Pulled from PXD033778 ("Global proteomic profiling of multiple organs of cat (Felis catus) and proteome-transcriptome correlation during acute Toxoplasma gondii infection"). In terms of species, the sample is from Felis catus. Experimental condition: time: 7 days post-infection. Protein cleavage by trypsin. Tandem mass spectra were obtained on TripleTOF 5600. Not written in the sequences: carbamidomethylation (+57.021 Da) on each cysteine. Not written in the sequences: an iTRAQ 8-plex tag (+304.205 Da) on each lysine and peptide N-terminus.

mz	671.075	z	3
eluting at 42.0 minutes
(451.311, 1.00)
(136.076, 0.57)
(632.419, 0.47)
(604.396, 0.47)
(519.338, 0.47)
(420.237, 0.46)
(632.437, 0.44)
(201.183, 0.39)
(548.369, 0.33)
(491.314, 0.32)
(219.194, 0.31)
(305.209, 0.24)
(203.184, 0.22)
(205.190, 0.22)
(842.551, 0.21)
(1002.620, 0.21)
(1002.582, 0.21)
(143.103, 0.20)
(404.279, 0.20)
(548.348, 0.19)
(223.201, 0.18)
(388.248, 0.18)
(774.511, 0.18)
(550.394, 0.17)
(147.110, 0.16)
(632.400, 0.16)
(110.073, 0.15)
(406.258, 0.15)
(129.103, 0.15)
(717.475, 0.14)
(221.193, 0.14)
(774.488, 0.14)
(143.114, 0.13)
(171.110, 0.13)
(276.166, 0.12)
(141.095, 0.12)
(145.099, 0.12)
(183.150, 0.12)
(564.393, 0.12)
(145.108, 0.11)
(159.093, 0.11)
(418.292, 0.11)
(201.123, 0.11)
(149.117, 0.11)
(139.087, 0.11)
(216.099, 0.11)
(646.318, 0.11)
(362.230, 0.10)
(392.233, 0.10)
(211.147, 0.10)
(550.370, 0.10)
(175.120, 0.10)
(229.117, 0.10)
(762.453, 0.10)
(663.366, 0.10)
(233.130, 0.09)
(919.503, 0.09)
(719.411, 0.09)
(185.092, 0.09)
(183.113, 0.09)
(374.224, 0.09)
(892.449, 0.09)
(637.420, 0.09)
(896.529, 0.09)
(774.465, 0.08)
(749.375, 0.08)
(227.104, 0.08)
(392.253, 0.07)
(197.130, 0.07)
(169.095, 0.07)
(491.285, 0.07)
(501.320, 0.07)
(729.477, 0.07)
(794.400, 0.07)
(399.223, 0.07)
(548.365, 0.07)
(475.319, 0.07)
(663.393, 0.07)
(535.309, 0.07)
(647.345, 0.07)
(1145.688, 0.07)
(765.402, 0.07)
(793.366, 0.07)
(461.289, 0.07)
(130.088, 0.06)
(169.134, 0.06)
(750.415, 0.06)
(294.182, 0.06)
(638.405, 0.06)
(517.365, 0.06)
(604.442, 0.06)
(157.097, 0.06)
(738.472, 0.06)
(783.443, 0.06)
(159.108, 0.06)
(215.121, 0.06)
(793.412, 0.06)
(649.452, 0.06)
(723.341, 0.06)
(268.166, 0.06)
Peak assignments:
- 451.31: y1
- 550.39: y2
- 637.42: y3
- 738.47: y4
- 896.53: y6
- 491.31: b2
- 604.40: b3
- 717.48: b4
- 774.51: b5
- 1002.62: b7
Potential peptides:
1. SVILGIDLGTTSVK - confident
Elemental formula: C76[13C]14H159N21[15N]2O27
Calculated mass: 2010.2186 Da
Source protein: Carbohydrate kinase FGGY N-terminal domain-containing protein (A0ABI7ZVS4)
Protein positions: 5-18
Neutral mass: 2010.203 Da